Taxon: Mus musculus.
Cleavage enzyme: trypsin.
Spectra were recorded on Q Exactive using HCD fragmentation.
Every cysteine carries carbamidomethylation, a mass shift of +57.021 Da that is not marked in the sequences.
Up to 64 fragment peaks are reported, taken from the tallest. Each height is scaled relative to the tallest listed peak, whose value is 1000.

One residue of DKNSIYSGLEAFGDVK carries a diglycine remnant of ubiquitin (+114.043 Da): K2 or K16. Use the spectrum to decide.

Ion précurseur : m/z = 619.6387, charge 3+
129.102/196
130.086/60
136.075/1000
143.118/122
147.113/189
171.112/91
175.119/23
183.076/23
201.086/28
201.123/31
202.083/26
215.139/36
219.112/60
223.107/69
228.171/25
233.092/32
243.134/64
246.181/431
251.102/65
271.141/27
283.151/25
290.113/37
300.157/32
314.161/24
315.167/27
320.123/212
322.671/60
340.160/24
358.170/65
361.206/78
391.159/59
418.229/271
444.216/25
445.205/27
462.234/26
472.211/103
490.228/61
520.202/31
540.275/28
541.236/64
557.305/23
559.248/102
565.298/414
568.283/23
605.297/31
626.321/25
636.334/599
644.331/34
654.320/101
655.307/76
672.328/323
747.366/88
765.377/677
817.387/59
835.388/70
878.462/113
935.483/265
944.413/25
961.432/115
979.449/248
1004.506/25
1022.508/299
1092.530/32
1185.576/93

With the modification on K2 there is a fit to y2 at 246.181, y6 at 636.334 and y7 at 765.377; with it on K16 there is not. The site turns out to be K2: DK[GG]NSIYSGLEAFGDVK.

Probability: 99%
Fragment matches: {"y1-H2O": 129.102, "y1-NH3": 130.086, "imm. Y": 136.075, "int(GL-CO)": 143.118, "y1": 147.113, "int(GL)": 171.112, "int(EA-H2O)": 183.076, "int(EA)": 201.086, "int(SI)": 201.123, "int(NS)": 202.083, "int(LE-CO)": 215.139, "int(AF)": 219.112, "int(YS-CO)": 223.107, "y2-H2O": 228.171, "int(YS-H2O)": 233.092, "int(LE)": 243.134, "y2": 246.181, "int(YS)": 251.102, "y5++": 283.151, "int(GLE)": 300.157, "int(NSI)": 315.167, "int(FGD)": 320.123, "b2-H2O": 340.160, "b2": 358.170, "y3": 361.206, "int(AFGD)": 391.159, "y4": 418.229, "a3": 444.216, "b3": 472.211, "b8++": 490.228, "b4-H2O": 541.236, "int(K[GG]NSI)": 557.305, "b4": 559.248, "y5": 565.298, "y6": 636.334, "a5": 644.331, "b5-H2O": 654.320, "b5-NH3": 655.307, "b5": 672.328, "y7-H2O": 747.366, "y7": 765.377, "b6-H2O": 817.387, "b6": 835.388, "y8": 878.462, "y9": 935.483, "b8-H2O": 961.432, "b8": 979.449, "y10-H2O": 1004.506, "y10": 1022.508, "b9": 1092.530, "y11": 1185.576}